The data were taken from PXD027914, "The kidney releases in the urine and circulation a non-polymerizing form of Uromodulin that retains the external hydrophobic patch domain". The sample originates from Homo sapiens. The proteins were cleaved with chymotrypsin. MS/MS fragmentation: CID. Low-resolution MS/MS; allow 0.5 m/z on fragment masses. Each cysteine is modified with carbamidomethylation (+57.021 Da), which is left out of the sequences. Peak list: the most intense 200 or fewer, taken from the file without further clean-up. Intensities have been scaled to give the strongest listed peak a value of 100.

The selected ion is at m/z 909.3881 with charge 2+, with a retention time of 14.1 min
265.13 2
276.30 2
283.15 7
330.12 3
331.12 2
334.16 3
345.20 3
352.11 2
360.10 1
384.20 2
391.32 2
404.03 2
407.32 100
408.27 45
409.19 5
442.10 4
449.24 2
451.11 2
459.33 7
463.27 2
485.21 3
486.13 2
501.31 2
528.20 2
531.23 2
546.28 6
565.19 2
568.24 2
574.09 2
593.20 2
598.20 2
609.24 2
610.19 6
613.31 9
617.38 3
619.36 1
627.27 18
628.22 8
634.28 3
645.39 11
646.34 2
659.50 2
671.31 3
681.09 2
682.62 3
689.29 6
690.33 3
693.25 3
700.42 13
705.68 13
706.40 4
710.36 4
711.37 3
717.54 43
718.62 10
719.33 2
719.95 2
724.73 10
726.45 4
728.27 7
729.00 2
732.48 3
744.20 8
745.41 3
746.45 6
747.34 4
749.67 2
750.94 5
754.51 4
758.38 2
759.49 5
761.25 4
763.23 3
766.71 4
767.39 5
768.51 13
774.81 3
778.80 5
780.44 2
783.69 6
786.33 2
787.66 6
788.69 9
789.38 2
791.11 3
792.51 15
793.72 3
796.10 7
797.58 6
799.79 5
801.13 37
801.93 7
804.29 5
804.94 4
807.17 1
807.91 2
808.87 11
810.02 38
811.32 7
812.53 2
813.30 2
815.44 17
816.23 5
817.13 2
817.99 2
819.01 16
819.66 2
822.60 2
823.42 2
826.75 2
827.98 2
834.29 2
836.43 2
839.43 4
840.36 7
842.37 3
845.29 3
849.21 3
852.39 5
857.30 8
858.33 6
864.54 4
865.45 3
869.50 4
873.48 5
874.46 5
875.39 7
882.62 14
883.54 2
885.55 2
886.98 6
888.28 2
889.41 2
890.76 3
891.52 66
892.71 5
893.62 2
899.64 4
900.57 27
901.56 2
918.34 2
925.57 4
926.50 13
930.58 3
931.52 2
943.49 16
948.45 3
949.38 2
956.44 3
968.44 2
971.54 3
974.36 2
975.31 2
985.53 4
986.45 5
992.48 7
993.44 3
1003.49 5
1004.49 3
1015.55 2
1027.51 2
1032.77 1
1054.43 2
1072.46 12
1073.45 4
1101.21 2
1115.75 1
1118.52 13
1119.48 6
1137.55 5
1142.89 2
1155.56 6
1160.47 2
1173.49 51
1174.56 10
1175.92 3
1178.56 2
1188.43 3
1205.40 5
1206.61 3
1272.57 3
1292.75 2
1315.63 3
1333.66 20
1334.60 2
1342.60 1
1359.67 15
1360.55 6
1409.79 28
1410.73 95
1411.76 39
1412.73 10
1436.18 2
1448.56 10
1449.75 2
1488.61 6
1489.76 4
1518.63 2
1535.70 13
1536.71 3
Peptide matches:
1. NSQESVTEQDSKDSTY [99%]
Monoisotopic mass: 1816.7599 Da; Intensity explained: 32%; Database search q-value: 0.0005; Stretches of unproven order: N1-S2
Annotation: 283.15 [y2 +TY]; 485.21 [y4 +DS]; 613.31 [y5 +K]; 700.42 [y6 +S]; 815.44 [y7 +D]; 943.49 [y8 +Q]; 1072.46 [y9 +E]; 1173.49 [y10 +T]; 1272.57 [y11 +V]; 1359.67 [y12 +S]; 1488.61 [y13 +E]; 808.87 [y14++ +Q]; 330.12 [b3 +NSQ]; 459.33 [b4 +E]; 546.28 [b5 +S]; 645.39 [b6 +V]; 746.45 [b7 +T]; 875.39 [b8 +E]; 1003.49 [b9 +Q]; 1118.52 [b10 +D]; 1333.66 [b12 +SK]; 1448.56 [b13 +D]; 1535.70 [b14 +S]; 768.51 [b14++]; 819.01 [b15++ +T]; 926.50 [y8-NH3]; 1155.56 [y10-H2O]; 627.27 [b6-H2O]; 985.53 [b9-H2O]; 986.45 [b9-NH3]; 1315.63 [b12-H2O]; 810.02 [b15-H2O++]; 617.38 [a6]; 900.57 [prec-H2O++]; 628.22 [b6-H2O isotope]; 646.34 [b6 isotope]; 1004.49 [b9 isotope]; 1073.45 [y9 isotope]; 1119.48 [b10 isotope]; 1174.56 [y10 isotope]; 1334.60 [b12 isotope]; 1360.55 [y12 isotope]; 1449.75 [b13 isotope]; 1489.76 [y13 isotope]; 1536.71 [b14 isotope]